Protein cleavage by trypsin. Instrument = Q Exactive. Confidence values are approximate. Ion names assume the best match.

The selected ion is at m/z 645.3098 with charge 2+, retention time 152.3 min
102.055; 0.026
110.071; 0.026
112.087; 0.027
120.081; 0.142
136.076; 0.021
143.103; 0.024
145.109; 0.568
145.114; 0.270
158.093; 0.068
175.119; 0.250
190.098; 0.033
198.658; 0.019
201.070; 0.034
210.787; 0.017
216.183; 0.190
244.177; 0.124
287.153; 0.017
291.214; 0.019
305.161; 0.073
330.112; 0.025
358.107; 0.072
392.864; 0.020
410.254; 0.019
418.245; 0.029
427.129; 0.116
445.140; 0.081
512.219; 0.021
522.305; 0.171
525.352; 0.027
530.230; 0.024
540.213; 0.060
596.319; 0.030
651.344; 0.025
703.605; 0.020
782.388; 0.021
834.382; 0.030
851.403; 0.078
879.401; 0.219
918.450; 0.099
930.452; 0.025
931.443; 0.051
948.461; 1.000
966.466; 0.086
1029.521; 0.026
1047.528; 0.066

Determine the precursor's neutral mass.
M = (m/z − 1.00728) × 2 = 1288.605 Da.

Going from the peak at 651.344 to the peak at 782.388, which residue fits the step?
Taking the difference yields 131.044, in agreement with methionine (M), residue mass 131.040.

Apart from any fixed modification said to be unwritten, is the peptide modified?
Affirmative: an iTRAQ 4-plex tag on the N-terminus and phosphorylation on S3.

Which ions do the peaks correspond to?
imm(E) (102.055), imm(R-NH3) (112.087), imm(F) (120.081), cleaved tag (145.109), y1-NH3 (158.093), y1 (175.119), a1 (216.183), b1 (244.177), y2-NH3 (305.161), b3-H3PO4 (410.254), y3-NH3 (418.245), y4 (522.305), precursor-H3PO4 2+ (596.319), y5 (651.344), y6 (782.388), y7-H3PO4 (851.403), y8-H3PO4 (948.461)

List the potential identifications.
(+144.10)-VPS(+79.97)MESLFR (confidence 99%)